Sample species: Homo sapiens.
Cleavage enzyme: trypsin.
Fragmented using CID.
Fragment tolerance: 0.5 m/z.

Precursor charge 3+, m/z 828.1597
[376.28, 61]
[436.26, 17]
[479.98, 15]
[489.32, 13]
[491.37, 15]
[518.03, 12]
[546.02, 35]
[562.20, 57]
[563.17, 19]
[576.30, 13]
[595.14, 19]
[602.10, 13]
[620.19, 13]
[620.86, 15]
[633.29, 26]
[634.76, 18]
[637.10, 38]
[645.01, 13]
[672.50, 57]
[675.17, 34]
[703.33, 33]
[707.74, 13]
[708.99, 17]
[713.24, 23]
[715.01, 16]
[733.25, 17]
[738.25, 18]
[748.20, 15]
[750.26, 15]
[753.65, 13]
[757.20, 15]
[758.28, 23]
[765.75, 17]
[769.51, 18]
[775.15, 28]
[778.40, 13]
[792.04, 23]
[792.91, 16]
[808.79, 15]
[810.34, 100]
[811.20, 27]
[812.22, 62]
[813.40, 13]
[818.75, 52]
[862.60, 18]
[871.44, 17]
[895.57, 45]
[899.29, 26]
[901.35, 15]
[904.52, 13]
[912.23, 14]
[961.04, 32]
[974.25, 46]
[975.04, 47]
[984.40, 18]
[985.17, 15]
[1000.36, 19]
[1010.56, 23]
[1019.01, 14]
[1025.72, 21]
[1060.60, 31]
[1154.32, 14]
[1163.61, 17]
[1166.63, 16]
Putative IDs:
1) (+229.16)-LSSQLILLQAWTSHLWK(+229.16): 99%
Mods: a TMT 6/10/11-plex tag on the N-terminus and a TMT 6/10/11-plex tag on K17; Chemical formula: C112[13C]8H190N26[15N]2O28; Monoisotopic mass: 2481.4513 Da; Protein's organism: Homo sapiens; Measured neutral mass: 2481.457 Da; Residues whose order the peaks leave open: L1-Q4, L8-W11
Assignments: y1 at 376.28; y2 at 562.20; y3 at 675.17; y4 at 812.22; y5 at 899.29; y6 at 1000.36; b4 at 645.01; b5 at 758.28; b6 at 871.44; b7 at 984.40; b14++ at 904.52; b15++ at 961.04; b14-H2O++ at 895.57; y2 M+1 at 563.17; y4 M+1 at 813.40